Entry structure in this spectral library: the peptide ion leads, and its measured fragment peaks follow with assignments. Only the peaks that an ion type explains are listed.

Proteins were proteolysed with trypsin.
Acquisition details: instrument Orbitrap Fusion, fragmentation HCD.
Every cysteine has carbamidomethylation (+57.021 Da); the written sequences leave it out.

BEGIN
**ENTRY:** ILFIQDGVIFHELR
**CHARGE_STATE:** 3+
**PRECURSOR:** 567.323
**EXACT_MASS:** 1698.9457
m/z;RelativeIntensity;label
199.180;100;a(2)
233.165;83;internal LF-CO
120.081;65;F immonium
227.175;52;b(2)
288.203;46;y(2)
814.458;44;y(6)
701.372;44;y(5)
598.808;43;y(10)-NH3²⁺
1085.574;32;y(9)
261.160;29;internal LF
554.302;29;y(4)
970.538;28;y(8)
175.119;25;y(1)
1213.630;23;y(10)
607.821;20;y(10)²⁺ 13C
598.315;20;y(10)-H2O²⁺
664.363;19;y(11)²⁺ 13C
663.866;19;y(11)²⁺
737.895;17;y(12)²⁺ 13C
607.320;17;y(10)²⁺
737.394;15;y(12)²⁺
417.245;14;y(3)
543.288;14;y(9)²⁺
374.243;12;b(3)
244.092;12;internal QD
270.181;11;internal GVI
272.124;11;internal DGV
485.776;11;y(8)²⁺
242.150;10;internal IQ
END
Assignment confidence: 99%

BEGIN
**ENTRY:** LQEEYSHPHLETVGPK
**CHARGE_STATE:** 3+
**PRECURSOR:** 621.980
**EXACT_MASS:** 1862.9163
m/z;RelativeIntensity;label
812.394;100;y(14)²⁺ 13C
977.541;91;y(9)
811.894;87;y(14)²⁺
242.150;81;b(2)
867.410;51;y(15)-NH3²⁺
136.076;34;Y immonium
489.276;33;y(9)²⁺
225.124;31;b(2)-NH3
802.885;31;y(14)-H2O²⁺
747.373;30;y(13)²⁺
129.102;29;y(1)-H2O
147.113;27;y(1)
875.922;19;y(15)²⁺
225.098;16;internal SH
682.849;15;y(12)²⁺
738.365;15;y(13)-H2O²⁺
557.801;12;y(10)²⁺
301.187;12;y(3)
880.490;12;y(8)
501.302;12;y(5)
231.097;12;internal ET
130.086;11;y(1)-NH3
743.429;11;y(7)
155.081;11;internal GP
244.165;11;y(2)
601.320;11;y(11)²⁺
866.917;10;y(15)-H2O²⁺
630.350;10;y(6)
END
Assignment confidence: 99%

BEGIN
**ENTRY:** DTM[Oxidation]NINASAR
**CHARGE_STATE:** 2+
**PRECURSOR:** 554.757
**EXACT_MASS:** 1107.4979
m/z;RelativeIntensity;label
518.268;100;y(5)
745.398;46;y(7)
175.119;30;y(1)
404.224;30;y(4)
631.351;26;y(6)
333.188;16;y(3)
346.106;15;b(3)-H2O
262.085;13;internal M[Oxidation]N
461.133;11;b(4)-NH3
892.428;11;y(8)
828.429;10;y(8)-CH4SO
217.082;10;b(2)
249.090;9;internal TM[Oxidation]
497.242;9;y(9)²⁺
446.719;9;y(8)²⁺
199.071;8;b(2)-H2O
414.719;7;y(8)-CH4SO²⁺
728.365;7;y(7)-NH3
375.169;7;internal M[Oxidation]NI
478.161;6;b(4)
523.257;6;prec-CH4SO²⁺ 13C
591.243;6;b(5)
522.755;6;prec-CH4SO²⁺
END
Assignment confidence: 99%

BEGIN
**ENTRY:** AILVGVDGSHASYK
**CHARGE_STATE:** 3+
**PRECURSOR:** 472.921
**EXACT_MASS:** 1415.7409
m/z;RelativeIntensity;label
157.134;100;a(2)
129.102;90;y(1)-H2O
147.113;42;y(1)
864.382;40;y(8)
185.128;39;b(2)
136.076;37;Y immonium
1020.474;34;y(10)
510.740;26;y(10)²⁺
130.086;23;y(1)-NH3
749.357;21;y(7)
432.695;16;y(8)²⁺
298.212;16;b(3)
270.181;12;internal LVG
397.209;11;y(3)
375.182;9;y(7)²⁺
502.225;8;y(10)-NH3²⁺
468.245;7;y(4)
482.229;6;y(9)²⁺
END
Assignment confidence: 99%